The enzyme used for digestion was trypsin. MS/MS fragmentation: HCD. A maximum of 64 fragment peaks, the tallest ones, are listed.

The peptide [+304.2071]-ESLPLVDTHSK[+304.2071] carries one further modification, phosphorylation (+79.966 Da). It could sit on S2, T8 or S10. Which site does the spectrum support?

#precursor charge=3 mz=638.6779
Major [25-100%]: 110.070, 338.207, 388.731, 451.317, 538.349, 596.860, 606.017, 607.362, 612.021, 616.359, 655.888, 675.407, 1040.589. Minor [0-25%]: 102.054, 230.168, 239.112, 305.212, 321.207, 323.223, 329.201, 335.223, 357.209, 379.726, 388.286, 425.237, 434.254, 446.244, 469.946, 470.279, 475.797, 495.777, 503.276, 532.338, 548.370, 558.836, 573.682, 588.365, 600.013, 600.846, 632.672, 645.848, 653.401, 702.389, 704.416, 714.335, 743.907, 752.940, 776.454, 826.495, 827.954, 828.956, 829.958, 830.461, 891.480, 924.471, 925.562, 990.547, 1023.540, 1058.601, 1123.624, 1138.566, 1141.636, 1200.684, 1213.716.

Modified at S2: [+304.2071]-ES[+79.9663]LPLVDTHSK[+304.2071]. The modification must be on S2, not on T8, to fit y4^2+ at 388.731, y8^2+ at 600.846 and y5 at 891.480. The ions y3^2+ at 338.207, y2 at 538.349 and y3 at 675.407 fit S2 and not S10.

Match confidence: 99%
Fragment annotation: 451.317 = y1 | 538.349 = y2 | 675.407 = y3 | 338.207 = y3^2+ | 776.454 = y4 | 388.731 = y4^2+ | 891.480 = y5 | 446.244 = y5^2+ | 990.547 = y6 | 495.777 = y6^2+ | 1200.684 = y8 | 600.846 = y8^2+ | 434.254 = b1 | 714.335 = b3 | 924.471 = b5 | 1023.540 = b6 | 1138.566 = b7 | 329.201 = y3-H2O^2+ | 379.726 = y4-H2O^2+ | 503.276 = b2-H3PO4 | 616.359 = b3-H3PO4 | 826.495 = b5-H3PO4 | 925.562 = b6-H3PO4 | 1040.589 = b7-H3PO4 | 1141.636 = b8-H3PO4 | 606.017 = p-H3PO4^3+ | 632.672 = p-H2O^3+ | 239.112 = TH internal | 425.237 = PLVD internal | 102.054 = E immonium | 110.070 = H immonium | 305.212 = cleaved tag